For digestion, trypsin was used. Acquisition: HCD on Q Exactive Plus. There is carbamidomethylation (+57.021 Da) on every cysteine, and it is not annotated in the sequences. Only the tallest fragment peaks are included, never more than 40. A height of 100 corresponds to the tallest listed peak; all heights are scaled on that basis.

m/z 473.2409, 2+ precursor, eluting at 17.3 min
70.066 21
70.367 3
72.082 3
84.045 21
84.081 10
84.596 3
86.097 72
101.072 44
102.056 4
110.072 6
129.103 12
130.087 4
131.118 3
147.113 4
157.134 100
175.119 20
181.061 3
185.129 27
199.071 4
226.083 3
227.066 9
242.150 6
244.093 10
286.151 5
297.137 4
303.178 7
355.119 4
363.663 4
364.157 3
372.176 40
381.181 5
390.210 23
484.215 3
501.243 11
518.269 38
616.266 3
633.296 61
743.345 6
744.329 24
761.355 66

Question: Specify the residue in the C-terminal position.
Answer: R, arginine.

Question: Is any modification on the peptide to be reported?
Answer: Negative.

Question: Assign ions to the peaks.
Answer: 84.045 is Q-NH3 immonium | 86.097 is L/I immonium | 101.072 is Q immonium | 157.134 is a2 | 175.119 is y1 | 185.129 is b2 | 242.150 is LQ internal | 244.093 is QD internal | 286.151 is y2-NH3 | 303.178 is y2 | 372.176 is y6-H2O(2+) | 381.181 is y6(2+) | 390.210 is y3 | 501.243 is y4-NH3 | 518.269 is y4 | 616.266 is y5-NH3 | 633.296 is y5 | 743.345 is y6-H2O | 744.329 is y6-NH3 | 761.355 is y6

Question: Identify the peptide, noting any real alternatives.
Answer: ALQDQSQR
ID confidence: 0.99

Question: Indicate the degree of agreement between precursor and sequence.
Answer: The calculated m/z is 473.2411, so the error is -0.3 ppm.

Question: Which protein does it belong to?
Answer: Protein SCAI (Scai, Q8C8N2), residues 464 to 471.

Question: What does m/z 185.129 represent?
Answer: The ion at m/z 185.129 is b2, corresponding to the first 2 residues (AL), charge 1+.